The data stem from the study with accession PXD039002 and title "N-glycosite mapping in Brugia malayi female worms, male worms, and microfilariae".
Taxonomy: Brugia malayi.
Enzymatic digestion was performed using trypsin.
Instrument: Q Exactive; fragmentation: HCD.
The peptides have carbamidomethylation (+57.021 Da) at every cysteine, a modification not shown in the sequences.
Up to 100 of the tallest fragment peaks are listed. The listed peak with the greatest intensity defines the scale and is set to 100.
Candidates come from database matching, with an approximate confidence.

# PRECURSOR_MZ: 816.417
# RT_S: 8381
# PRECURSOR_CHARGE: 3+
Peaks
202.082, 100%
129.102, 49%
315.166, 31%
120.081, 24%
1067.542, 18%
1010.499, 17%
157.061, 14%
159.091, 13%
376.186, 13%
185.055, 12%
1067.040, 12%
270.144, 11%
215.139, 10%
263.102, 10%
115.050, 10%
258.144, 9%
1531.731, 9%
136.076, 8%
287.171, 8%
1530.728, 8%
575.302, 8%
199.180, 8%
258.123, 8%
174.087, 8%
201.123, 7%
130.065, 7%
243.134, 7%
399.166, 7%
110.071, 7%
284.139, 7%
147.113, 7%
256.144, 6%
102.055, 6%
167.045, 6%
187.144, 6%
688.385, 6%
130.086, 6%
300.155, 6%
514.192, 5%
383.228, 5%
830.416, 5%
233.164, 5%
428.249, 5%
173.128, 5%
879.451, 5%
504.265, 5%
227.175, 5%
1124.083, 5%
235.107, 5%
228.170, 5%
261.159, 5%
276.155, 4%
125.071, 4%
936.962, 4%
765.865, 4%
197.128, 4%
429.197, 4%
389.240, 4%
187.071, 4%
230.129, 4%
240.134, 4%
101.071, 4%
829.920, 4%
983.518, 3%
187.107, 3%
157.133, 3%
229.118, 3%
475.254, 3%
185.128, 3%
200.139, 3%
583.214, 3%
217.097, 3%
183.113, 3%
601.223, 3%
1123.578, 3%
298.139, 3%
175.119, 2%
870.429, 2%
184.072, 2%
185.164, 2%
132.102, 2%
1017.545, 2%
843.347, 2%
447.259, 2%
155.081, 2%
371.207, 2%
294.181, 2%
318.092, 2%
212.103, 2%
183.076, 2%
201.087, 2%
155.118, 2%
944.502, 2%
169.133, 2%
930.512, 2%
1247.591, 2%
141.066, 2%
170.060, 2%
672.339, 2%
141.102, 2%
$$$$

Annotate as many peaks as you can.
{"147.113": "y1", "276.155": "y2", "389.240": "y3", "504.265": "y4", "575.302": "y5", "688.385": "y6", "930.512": "y8", "1017.545": "y9", "1247.591": "y11", "1530.728": "y13", "765.865": "y13++", "829.920": "y14++", "879.451": "y15++", "1010.499": "y17++", "1067.040": "y18++", "1123.578": "y19++", "202.082": "b2", "315.166": "b3", "428.249": "b4", "936.962": "b16++", "129.102": "y1-H2O", "130.086": "y1-NH3", "258.144": "y2-H2O", "184.072": "b2-H2O", "185.055": "b2-NH3", "298.139": "b3-NH3", "672.339": "b6-H2O", "174.087": "a2", "287.171": "a3", "157.133": "int(IA-CO)", "173.128": "int(SI-CO)", "183.113": "int(SI-H2O)", "185.128": "int(IA)", "187.071": "int(AD)", "199.180": "int(II-CO)", "201.123": "int(SI)", "215.139": "int(IE-CO)", "227.175": "int(II)", "228.170": "int(VK)", "229.118": "int(DI)", "233.164": "int(IF-CO)", "235.107": "int(FD-CO)", "243.134": "int(IE)", "256.144": "int(PW-CO)", "261.159": "int(IF)", "263.102": "int(FD)", "284.139": "int(PW)", "300.155": "int(IAD)", "318.092": "int(DDS)", "376.186": "int(IFD)", "399.166": "int(PWD)", "429.197": "int(EIAD)", "475.254": "int(IFDV)", "514.192": "int(PWDD)", "601.223": "int(PWDDS)", "102.055": "imm E", "120.081": "imm F", "159.091": "imm W", "830.416": "y14++ M+1", "1067.542": "y18++ M+1", "1124.083": "y19++ M+1", "1531.731": "y13 M+1"}

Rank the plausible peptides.
1) SNIIFDVKPWDDSIEIADIEK | secure, 99%

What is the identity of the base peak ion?
Ion b2 is the peak at m/z 202.082: the first 2 residues (SN), charge 1+.

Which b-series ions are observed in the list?
b2, b3, b4 and b16.

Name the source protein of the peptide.
BMA-EKL-6, isoform f (Bma-ekl-6, A0A4E9F704), residues 124 to 144; number of other genes with the same peptide: 1.

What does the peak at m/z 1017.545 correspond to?
m/z 1017.545: y9, the last 9 residues (SIEIADIEK), charge 1+.